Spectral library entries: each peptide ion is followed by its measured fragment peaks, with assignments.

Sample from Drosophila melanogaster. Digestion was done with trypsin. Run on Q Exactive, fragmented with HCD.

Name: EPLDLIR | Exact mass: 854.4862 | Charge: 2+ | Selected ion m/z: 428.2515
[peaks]
631.34	13
629.40	52 [y5]
601.37	11
559.29	12
516.31	72 [y4]
488.26	17
472.33	16
458.14	8
455.21	7 [b4]
437.20	16 [b4-H2O]
409.29	100
401.29	54 [y3]
391.20	9
375.23	16
371.19	10
367.27	26
359.24	13
359.03	24
342.20	7 [internal-LDL]
342.13	19
329.18	6
328.19	6
319.11	16
311.17	24
294.18	7
288.20	31 [y2]
272.12	6
271.18	10 [y2-NH3]
246.16	12
243.13	7
229.12	14
227.18	9
216.10	6
215.14	26
215.10	37
212.18	6
211.12	7
209.09	45 [b2-H2O]
208.95	22
201.12	20
199.18	20
199.11	7 [a2]
197.13	20
187.14	10
187.11	26
186.12	12
185.16	6
183.15	8
183.11	7
181.10	49
175.12	74 [y1]
173.13	13
158.09	12 [y1-NH3]
157.13	8
147.11	13
143.08	16
136.08	11
130.09	9
129.10	22
120.08	17
116.07	6
115.09	8
110.07	22
102.06	24 [a1]
Confidence: 0.99

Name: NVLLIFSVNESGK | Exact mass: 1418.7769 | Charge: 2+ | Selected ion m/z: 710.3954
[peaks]
1207.63	8
1206.59	19
1188.57	5
1093.59	14 [y10]
1077.54	11
980.50	22 [y9]
963.49	11
946.50	10
867.42	35 [y8]
851.44	7
831.47	10
720.35	20 [y7]
665.33	4
661.37	13
633.32	9 [y6]
613.33	13
548.28	18
534.25	18 [y5]
517.22	5 [y5-NH3]
485.25	16
457.25	5
440.29	15 [b4]
420.21	7 [y4]
414.21	10
362.20	18
344.18	9
343.17	8
327.20	55 [b3]
299.21	7 [a3]
291.17	13 [y3]
283.14	7
252.11	4
244.17	20
244.09	5 [internal-NE]
243.13	5
234.14	5
227.18	11 [internal-LL]
226.15	5
215.14	31
214.12	61 [b2]
204.13	5 [y2]
201.12	6
199.18	10 [internal-LL-CO]
197.13	4
187.14	100
187.11	5 [y2-NH3]
186.12	67 [a2]
185.09	4
175.09	5
173.13	6
169.10	9
159.09	15
147.11	14 [y1]
143.12	4
142.12	4
141.10	8
136.08	30
130.09	8 [y1-NH3]
130.07	6
129.10	23 [y1-H2O]
120.08	42 [F immonium]
110.07	25
102.06	5 [E immonium]
101.07	18
Confidence: 0.99

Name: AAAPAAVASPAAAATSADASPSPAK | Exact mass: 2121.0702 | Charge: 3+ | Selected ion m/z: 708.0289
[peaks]
1102.54	27 [y12]
1084.52	20 [y12-H2O]
1031.50	69 [y11]
946.45	16
930.45	71 [y10]
927.46	19
878.48	26 [b11]
843.42	64 [y9]
807.44	25 [b10]
772.38	70 [y8]
736.40	30
710.39	16 [b9]
697.85	22 [y16-H2O^2+]
665.36	25
657.36	49 [y7]
639.35	16
586.32	47 [y6]
568.31	20 [y6-H2O]
552.32	29 [b7]
499.29	83 [y5]
497.27	25 [internal-PAAVAS]
481.28	37 [y5-H2O]
479.26	23
475.26	16
469.24	18
453.24	47 [b6]
439.74	26
438.27	22
410.24	31 [internal-PAAVA]
404.22	42
402.24	16 [y4]
398.20	26
382.21	39 [b5]
368.70	33
339.20	35 [internal-PAAV]
333.19	23
327.17	16 [internal-ASPA]
315.20	89 [y3]
311.21	19
311.17	45 [b4]
261.12	17
243.11	31
242.15	21 [internal-AAV]
240.13	95 [internal-AAP]
228.13	16
226.12	16
214.12	43 [b3]
202.08	21
188.07	20
185.09	19 [internal-SP]
175.12	21
169.10	98 [internal-AP]
159.09	37
159.08	15 [internal-AS]
147.11	39 [y1]
143.08	100 [b2]
141.10	45 [internal-AP-CO]
136.08	48
130.09	20 [y1-NH3]
129.10	37 [y1-H2O]
120.08	37
115.09	41 [a2]
110.07	42
101.07	28
Confidence: 0.99

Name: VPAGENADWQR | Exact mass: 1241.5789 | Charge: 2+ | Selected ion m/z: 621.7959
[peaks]
1143.51	18 [y10]
1057.46	2
1056.43	4
1046.46	100 [y9]
1029.44	6 [y9-NH3]
975.43	82 [y8]
958.40	4 [y8-NH3]
957.42	4 [y8-H2O]
918.40	11 [y7]
901.38	2 [y7-NH3]
789.36	34 [y6]
772.33	5 [y6-NH3]
734.33	2
675.32	18 [y5]
655.27	4
604.28	16 [y4]
604.19	2
587.25	2 [y4-NH3]
572.26	77 [y10^2+]
563.75	5 [y10-NH3^2+]
563.26	3 [y10-H2O^2+]
489.33	3
489.26	50 [y3]
487.18	2
480.77	3
480.72	3
472.23	4 [y3-NH3]
469.20	4 [internal-PAGEN]
462.12	3
454.23	3 [b5]
452.18	5
438.27	2
424.18	2
372.15	2 [internal-AGEN]
355.16	16 [internal-PAGE]
352.08	4
327.17	6
303.18	7 [y2]
301.11	3 [internal-GEN]
286.15	4 [y2-NH3]
268.17	6 [b3]
258.11	2 [internal-AGE]
245.08	3
226.12	19 [internal-PAG]
197.13	25 [b2]
175.12	23 [y1]
169.13	29 [a2]
169.10	42 [internal-PA]
159.09	2 [W immonium]
158.09	2 [y1-NH3]
147.11	3
143.08	5
141.11	2
141.10	48 [internal-PA-CO]
136.08	5
130.09	2
129.10	4
126.06	3
120.20	2
120.18	3
120.08	3
110.07	4
102.06	2 [E immonium]
101.07	4 [Q immonium]
Confidence: 0.99